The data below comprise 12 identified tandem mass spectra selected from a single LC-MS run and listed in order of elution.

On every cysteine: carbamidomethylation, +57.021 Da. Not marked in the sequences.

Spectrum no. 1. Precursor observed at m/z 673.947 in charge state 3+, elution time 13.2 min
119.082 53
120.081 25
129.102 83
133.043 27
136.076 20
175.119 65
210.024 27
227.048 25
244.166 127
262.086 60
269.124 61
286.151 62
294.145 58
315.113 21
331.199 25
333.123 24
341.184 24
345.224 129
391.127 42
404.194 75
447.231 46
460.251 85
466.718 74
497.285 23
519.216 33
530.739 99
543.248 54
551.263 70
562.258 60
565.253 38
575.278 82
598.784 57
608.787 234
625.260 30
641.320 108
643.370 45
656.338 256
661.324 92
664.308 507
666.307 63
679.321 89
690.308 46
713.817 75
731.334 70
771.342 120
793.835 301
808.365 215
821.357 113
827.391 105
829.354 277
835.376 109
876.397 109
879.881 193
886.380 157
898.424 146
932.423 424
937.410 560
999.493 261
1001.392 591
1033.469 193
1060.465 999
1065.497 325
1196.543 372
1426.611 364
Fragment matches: 244.166 [y2 +PK]; 404.194 [y3 +C]; 551.263 [y4 +F]; 679.321 [y5 +Q]; 808.365 [y6 +E]; 937.410 [y7 +E]; 1065.497 [y8 +K]; 1196.543 [y9 +M]; 598.784 [y9^2+]; 713.817 [y11^2+ +TE]; 793.835 [y12^2+ +C]; 829.354 [y13^2+ +A]; 879.881 [y14^2+ +T]; 262.086 [b2 +TC]; 129.102 [y1-H2O]; 315.113 [internal CTA-H2O]; 333.123 [internal CTA]; 391.127 [internal CTE]; 120.081 [imm. F]; 133.043 [imm. C(cam)]
Top candidate: TCTACTEMKEEQFCPK [secure, 99%]
Modified residues: only the fixed ones; Share of listed intensity explained: 32%; Residues the ladder does not order: T1-C2, T6-E7, P15-K16

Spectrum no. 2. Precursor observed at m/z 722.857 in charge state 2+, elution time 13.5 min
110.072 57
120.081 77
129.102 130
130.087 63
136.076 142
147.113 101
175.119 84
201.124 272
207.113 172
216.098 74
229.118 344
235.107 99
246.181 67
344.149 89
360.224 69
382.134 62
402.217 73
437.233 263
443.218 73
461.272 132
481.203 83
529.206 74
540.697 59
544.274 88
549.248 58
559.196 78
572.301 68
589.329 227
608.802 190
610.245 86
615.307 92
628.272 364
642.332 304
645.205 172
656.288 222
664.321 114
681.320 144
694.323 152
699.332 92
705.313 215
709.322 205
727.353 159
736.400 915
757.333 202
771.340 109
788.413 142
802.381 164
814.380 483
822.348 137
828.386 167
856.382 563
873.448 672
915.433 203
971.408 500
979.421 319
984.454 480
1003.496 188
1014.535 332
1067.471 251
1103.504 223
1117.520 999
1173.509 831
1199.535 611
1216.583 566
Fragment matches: 147.113 [y1 +K]; 246.181 [y2 +V]; 360.224 [y3 +N]; 461.272 [y4 +T]; 589.329 [y5 +Q]; 736.400 [y6 +F]; 873.448 [y7 +H]; 437.233 [y7^2+]; 1117.520 [y9 +DE]; 1216.583 [y10 +V]; 608.802 [y10^2+]; 229.118 [b2 +VE]; 443.218 [b4 +VD]; 709.322 [b6 +EH]; 856.382 [b7 +F]; 984.454 [b8 +Q]; 1199.535 [b10 +TN]; 129.102 [y1-H2O]; 130.087 [y1-NH3]; 572.301 [y5-NH3]; 664.321 [y11-H2O^2+]; 1067.471 [b9-H2O]; 201.124 [a2]; 681.320 [a6]; 828.386 [a7]; 216.098 [internal TN]; 382.134 [internal DEH]; 481.203 [internal VDEH]; 529.206 [internal DEHF]; 110.072 [imm. H]; 120.081 [imm. F]
Top candidate: VEVDEHFQTNVK [secure, 99%]
Modified residues: none; Share of listed intensity explained: 55%; Residues the ladder does not order: V1-E2

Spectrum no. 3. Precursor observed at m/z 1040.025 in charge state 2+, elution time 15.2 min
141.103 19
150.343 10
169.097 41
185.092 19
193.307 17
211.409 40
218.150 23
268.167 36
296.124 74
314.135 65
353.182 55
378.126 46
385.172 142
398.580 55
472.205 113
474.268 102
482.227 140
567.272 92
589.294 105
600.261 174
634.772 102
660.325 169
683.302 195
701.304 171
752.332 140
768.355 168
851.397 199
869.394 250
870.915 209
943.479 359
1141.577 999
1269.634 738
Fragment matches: 218.150 [y2 +AK]; 474.268 [y5 +NAA]; 589.294 [y6 +D]; 660.325 [y7 +A]; 943.479 [y10 +PSV]; 1141.577 [y12 +TP]; 1269.634 [y14 +GA]; 870.915 [y19^2+]; 268.167 [b3 +AVP]; 141.103 [internal PA-CO]; 169.097 [internal PA]; 185.092 [internal PS]; 296.124 [internal PSE-H2O]; 314.135 [internal PSE]; 353.182 [internal PAPS]; 385.172 [internal APSE]; 472.205 [internal PSEAS]; 567.272 [internal PPSVAD]
Top candidate: AVPAPSEASGATPPSVADNAAAK [probable, 85%]; alternatively other [outside chance, 15%]
Modified residues: none; Share of listed intensity explained: 66%; Residues the ladder does not order: A1-P3, P5-S9, G10-A11, T12-P13, P14-V16, N19-A21, A22-K23

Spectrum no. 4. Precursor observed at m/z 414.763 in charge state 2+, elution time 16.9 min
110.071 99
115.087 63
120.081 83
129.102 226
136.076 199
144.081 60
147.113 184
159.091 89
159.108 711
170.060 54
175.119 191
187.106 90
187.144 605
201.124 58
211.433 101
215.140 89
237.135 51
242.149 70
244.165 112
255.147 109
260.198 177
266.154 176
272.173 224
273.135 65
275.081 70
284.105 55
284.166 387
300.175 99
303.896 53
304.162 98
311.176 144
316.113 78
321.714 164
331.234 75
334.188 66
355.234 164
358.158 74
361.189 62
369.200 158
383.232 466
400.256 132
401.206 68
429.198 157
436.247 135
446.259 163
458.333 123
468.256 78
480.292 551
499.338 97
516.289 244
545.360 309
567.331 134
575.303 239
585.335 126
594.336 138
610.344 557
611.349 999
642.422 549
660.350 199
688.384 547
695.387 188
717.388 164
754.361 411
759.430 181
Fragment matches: 147.113 [y1 +K]; 260.198 [y2 +I]; 458.333 [y4 +VV]; 545.360 [y5 +S]; 642.422 [y6 +P]; 321.714 [y6^2+]; 187.106 [b2 +SV]; 129.102 [y1-H2O]; 266.154 [b3-H2O]
Top candidate: SVPSVVIK [probable, 90%]
Modified residues: none; Share of listed intensity explained: 16%; Residues the ladder does not order: S1-V2

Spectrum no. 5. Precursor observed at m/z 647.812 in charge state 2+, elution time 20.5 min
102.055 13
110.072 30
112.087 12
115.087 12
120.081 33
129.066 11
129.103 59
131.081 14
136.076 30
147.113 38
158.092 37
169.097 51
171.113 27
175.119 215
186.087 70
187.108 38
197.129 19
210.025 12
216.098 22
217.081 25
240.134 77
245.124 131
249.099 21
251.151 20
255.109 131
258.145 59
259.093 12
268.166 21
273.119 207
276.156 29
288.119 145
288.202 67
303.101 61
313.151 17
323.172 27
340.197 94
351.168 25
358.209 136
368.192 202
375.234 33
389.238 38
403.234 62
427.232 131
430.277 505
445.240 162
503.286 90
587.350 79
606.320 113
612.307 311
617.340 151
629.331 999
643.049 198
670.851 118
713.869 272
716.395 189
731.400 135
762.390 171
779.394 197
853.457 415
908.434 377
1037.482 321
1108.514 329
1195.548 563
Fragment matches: 147.113 [y1 +K]; 276.156 [y2 +E]; 389.238 [y3 +I]; 503.286 [y4 +N]; 779.394 [y6 +EF]; 908.434 [y7 +E]; 1037.482 [y8 +E]; 1108.514 [y9 +A]; 1195.548 [y10 +S]; 187.108 [b2 +VS]; 258.145 [b3 +A]; 129.103 [y1-H2O]; 169.097 [b2-H2O]; 240.134 [b3-H2O]; 288.119 [internal SAE]; 102.055 [imm. E]; 120.081 [imm. F]
Top candidate: VSAEEEFNIEK [secure, 99%]
Modified residues: none; Share of listed intensity explained: 30%; Residues the ladder does not order: E6-F7

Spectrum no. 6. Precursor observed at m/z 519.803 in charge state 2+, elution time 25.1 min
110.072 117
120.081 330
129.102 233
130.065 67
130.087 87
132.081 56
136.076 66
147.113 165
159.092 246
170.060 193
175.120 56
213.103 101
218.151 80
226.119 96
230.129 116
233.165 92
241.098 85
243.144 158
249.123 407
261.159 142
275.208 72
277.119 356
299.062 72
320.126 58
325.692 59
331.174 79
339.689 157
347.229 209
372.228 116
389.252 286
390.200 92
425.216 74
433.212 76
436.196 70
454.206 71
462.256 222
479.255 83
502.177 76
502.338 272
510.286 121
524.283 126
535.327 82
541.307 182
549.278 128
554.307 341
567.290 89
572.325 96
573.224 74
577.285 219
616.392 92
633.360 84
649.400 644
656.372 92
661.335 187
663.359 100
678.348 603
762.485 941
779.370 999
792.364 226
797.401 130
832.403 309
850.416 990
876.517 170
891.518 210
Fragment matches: 147.113 [y1 +K]; 275.208 [y2 +K]; 389.252 [y3 +N]; 502.338 [y4 +I]; 649.400 [y5 +F]; 762.485 [y6 +L]; 891.518 [y7 +E]; 277.119 [b2 +FE]; 390.200 [b3 +L]; 129.102 [y1-H2O]; 130.087 [y1-NH3]; 372.228 [y3-NH3]; 249.123 [a2]; 120.081 [imm. F]
Top candidate: FELFINKK [secure, 99%]
Modified residues: none; Share of listed intensity explained: 33%; Residues the ladder does not order: none

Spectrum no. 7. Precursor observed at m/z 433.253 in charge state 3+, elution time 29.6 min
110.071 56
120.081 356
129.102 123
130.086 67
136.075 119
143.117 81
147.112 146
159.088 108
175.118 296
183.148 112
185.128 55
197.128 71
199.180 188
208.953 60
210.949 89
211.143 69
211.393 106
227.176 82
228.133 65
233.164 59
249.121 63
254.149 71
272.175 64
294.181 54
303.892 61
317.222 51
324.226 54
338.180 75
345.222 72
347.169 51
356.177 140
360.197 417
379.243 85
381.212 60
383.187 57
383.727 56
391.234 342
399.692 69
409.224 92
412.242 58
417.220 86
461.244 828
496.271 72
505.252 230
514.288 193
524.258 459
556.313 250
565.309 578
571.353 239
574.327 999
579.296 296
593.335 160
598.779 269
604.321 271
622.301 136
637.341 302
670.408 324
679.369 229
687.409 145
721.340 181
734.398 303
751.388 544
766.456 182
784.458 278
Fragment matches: 175.118 [y1 +R]; 360.197 [y3 +GQ]; 461.244 [y4 +T]; 574.327 [y5 +L]; 687.409 [y6 +L]; 784.458 [y7 +P]; 227.176 [b2 +LI]; 514.288 [b5 +ADT]; 556.313 [y5-H2O]; 766.456 [y7-H2O]; 383.727 [y7-H2O^2+]; 496.271 [b5-H2O]; 199.180 [a2]; 324.226 [internal PLL]
Top candidate: LIADTPLLTGQR [secure, 99%]
Modified residues: none; Share of listed intensity explained: 34%; Residues the ladder does not order: A3-T5, G10-Q11

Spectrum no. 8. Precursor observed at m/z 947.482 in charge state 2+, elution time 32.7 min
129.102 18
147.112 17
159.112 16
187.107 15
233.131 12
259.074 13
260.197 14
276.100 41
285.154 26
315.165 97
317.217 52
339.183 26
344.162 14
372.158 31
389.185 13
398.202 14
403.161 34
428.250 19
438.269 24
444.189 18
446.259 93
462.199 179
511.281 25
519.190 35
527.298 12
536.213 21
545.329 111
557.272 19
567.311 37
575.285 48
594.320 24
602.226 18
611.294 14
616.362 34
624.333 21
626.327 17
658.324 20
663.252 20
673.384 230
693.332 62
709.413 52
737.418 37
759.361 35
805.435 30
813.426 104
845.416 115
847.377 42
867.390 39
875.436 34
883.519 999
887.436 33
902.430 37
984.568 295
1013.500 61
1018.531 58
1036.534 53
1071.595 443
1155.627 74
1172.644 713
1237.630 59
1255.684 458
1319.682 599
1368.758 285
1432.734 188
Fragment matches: 147.112 [y1 +K]; 260.197 [y2 +L]; 317.217 [y3 +G]; 446.259 [y4 +E]; 545.329 [y5 +V]; 616.362 [y6 +A]; 673.384 [y7 +G]; 883.519 [y9 +PI]; 984.568 [y10 +T]; 1071.595 [y11 +S]; 1172.644 [y12 +T]; 1319.682 [y13 +M(ox)]; 187.107 [b2 +SV]; 315.165 [b3 +Q]; 462.199 [b4 +M(ox)]; 575.285 [b5 +I]; 129.102 [y1-H2O]; 428.250 [y4-H2O]; 527.298 [y11-H2O^2+]; 1155.627 [y12-NH3]; 1255.684 [y13-CH4SO]; 1368.758 [y14-CH4SO]; 398.202 [b4-CH4SO]; 444.189 [b4-H2O]; 511.281 [b5-CH4SO]; 557.272 [b5-H2O]; 658.324 [b6-CH4SO]; 159.112 [a2]; 276.100 [internal QM(ox)]; 389.185 [internal QM(ox)I]; 438.269 [internal PIGAV]; 567.311 [internal PIGAVE]
Top candidate: SVQM(ox)IM(ox)TSTPIGAVEGLK [secure, 99%]
Modified residues: oxidation on M4 and oxidation on M6; Share of listed intensity explained: 79%; Residues the ladder does not order: S1-V2, P10-I11

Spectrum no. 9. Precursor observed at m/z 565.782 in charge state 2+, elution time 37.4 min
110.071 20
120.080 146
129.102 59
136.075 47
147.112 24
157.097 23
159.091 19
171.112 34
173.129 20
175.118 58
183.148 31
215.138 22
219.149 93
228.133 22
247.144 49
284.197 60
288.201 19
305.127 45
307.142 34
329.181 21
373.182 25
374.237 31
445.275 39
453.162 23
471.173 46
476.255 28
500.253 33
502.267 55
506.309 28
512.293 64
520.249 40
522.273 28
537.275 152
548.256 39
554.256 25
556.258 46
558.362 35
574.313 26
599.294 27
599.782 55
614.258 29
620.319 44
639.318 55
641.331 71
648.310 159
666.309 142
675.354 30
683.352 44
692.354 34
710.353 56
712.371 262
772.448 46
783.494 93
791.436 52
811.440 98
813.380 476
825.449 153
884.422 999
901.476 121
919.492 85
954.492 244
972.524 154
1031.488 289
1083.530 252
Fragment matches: 175.118 [y1 +R]; 537.275 [y4 +NFT]; 813.380 [y6 +FE]; 884.422 [y7 +A]; 1031.488 [y8 +F]; 247.144 [b2 +VF]; 520.249 [y4-NH3]; 648.310 [y5-H2O]; 219.149 [a2]; 120.080 [imm. F]
Top candidate: VFAFENFTR [secure, 99%]
Modified residues: none; Share of listed intensity explained: 43%; Residues the ladder does not order: F4-E5, N6-T8

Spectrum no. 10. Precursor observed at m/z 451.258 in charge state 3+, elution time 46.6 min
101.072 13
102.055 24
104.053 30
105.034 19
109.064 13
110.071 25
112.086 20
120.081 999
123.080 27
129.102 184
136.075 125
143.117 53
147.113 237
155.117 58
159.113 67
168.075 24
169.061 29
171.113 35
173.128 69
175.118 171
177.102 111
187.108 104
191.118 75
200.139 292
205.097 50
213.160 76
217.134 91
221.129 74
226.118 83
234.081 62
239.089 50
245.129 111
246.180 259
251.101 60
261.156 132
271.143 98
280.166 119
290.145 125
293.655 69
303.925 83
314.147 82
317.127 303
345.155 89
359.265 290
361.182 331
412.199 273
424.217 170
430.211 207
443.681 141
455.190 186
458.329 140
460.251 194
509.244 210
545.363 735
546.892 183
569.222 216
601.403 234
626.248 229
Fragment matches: 147.113 [y1 +K]; 246.180 [y2 +V]; 359.265 [y3 +I]; 458.329 [y4 +V]; 545.363 [y5 +S]; 245.129 [b2 +FP]; 129.102 [y1-H2O]; 314.147 [b3-H2O]; 217.134 [a2]; 120.081 [imm. F]
Top candidate: FPSIGTGFSVIVK [secure, 99%]
Modified residues: none; Share of listed intensity explained: 37%; Residues the ladder does not order: F1-P2, S3-F8

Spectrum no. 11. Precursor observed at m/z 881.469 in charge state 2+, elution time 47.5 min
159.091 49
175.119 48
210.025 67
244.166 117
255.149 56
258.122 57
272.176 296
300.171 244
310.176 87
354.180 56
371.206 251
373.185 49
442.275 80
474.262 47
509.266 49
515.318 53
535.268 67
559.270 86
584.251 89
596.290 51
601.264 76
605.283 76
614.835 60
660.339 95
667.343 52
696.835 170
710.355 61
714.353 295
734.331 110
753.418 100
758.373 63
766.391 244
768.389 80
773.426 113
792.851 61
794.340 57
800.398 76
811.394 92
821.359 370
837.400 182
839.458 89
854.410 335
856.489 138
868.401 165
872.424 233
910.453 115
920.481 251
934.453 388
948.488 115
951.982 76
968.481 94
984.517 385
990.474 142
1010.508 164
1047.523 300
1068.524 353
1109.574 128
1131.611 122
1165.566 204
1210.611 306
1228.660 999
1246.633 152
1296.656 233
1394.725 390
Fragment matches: 244.166 [y2 +PK]; 515.318 [y5 +SAL]; 856.489 [y8 +NNI]; 1131.611 [y10 +FQ]; 1228.660 [y11 +P]; 614.835 [y11^2+]; 300.171 [b2 +WI]; 371.206 [b3 +A]; 839.458 [y8-NH3]; 272.176 [a2]; 373.185 [internal PFQ]; 714.353 [internal PFQNNI]; 159.091 [imm. W]
Top candidate: WIAYPFQNNISALPK [secure, 99%]
Modified residues: none; Share of listed intensity explained: 27%; Residues the ladder does not order: W1-I2, F6-Q7, N8-I10, S11-L13, P14-K15

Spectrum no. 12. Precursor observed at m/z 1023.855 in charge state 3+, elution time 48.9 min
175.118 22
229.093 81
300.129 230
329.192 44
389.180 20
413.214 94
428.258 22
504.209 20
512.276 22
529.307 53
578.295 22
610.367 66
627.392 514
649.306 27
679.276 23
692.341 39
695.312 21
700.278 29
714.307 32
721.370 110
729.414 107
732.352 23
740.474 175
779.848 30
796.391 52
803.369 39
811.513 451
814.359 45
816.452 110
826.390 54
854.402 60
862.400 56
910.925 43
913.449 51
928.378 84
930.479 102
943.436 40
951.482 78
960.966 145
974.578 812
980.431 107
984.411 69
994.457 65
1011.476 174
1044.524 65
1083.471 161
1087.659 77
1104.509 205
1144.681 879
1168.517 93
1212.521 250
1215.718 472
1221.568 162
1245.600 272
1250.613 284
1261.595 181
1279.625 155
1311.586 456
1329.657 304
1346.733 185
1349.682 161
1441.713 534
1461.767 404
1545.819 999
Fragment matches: 175.118 [y1 +R]; 627.392 [y5]; 740.474 [y6 +I]; 811.513 [y7 +A]; 974.578 [y8 +Y]; 1087.659 [y9 +L]; 1144.681 [y10 +G]; 1215.718 [y11 +A]; 229.093 [b2 +NN]; 300.129 [b3 +A]; 413.214 [b4 +I]; 512.276 [b5 +V]; 862.400 [b16^2+]; 610.367 [y5-NH3]
Top candidate: NNAIVGNIGHFDNEIDMAGLYAIPNIKR [secure, 99%]
Modified residues: none; Share of listed intensity explained: 37%; Residues the ladder does not order: G6-D16, P24-K27

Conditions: The sample material stems from Polytomella sp. SAG 198.80. Experimental condition: strain: SAG 198.80; material: cells; medium: HBP medium with butyrate (1 gC/L); time: exponential growth phase. Digestion: trypsin. Note that the instrument was Q Exactive HF.